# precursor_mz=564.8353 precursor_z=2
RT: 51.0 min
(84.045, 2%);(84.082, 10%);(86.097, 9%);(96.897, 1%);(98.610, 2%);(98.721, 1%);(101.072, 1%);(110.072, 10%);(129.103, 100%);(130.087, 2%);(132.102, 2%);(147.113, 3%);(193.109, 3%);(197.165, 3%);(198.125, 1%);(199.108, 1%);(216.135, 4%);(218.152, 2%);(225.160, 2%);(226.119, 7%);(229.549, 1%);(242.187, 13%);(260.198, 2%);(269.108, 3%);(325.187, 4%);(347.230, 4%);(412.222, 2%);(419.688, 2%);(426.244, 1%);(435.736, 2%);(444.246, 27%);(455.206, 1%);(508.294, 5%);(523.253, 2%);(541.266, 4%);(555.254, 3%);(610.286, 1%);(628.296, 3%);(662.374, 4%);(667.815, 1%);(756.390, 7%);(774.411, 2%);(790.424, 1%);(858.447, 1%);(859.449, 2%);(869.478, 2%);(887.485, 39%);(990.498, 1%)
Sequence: LKPQVSESKL [0.99]
PTMs: none
Calculated mass: 1127.6550 Da
Error: +0.9 ppm
Matched intensity: 44%
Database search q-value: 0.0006
Source protein: Acyl-coenzyme A thioesterase 8 (Acot8, P58137)
Protein's organism: Mus musculus
Peak identities:
m/z 887.485: y8
m/z 444.246: y8++
m/z 242.187: b2
m/z 84.082: imm K-NH3
m/z 86.097: imm L/I
m/z 508.294: y9++
m/z 541.266: int(PQVSE)
m/z 662.374: y6
m/z 325.187: int(PQV)
m/z 347.230: y3
m/z 628.296: int(PQVSES)
m/z 869.478: b8
m/z 412.222: int(PQVS)
m/z 260.198: y2
m/z 225.160: b2-NH3
m/z 435.736: y8-NH3++
m/z 84.045: imm E-H2O
m/z 132.102: y1
m/z 101.072: imm Q

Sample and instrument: Organism of origin: Mus musculus. Conditions of this sample: material: primary hepatocytes; genotype: liver-specific Cluh knockout. For digestion, trypsin was used. Instrument and fragmentation method: Q Exactive, HCD.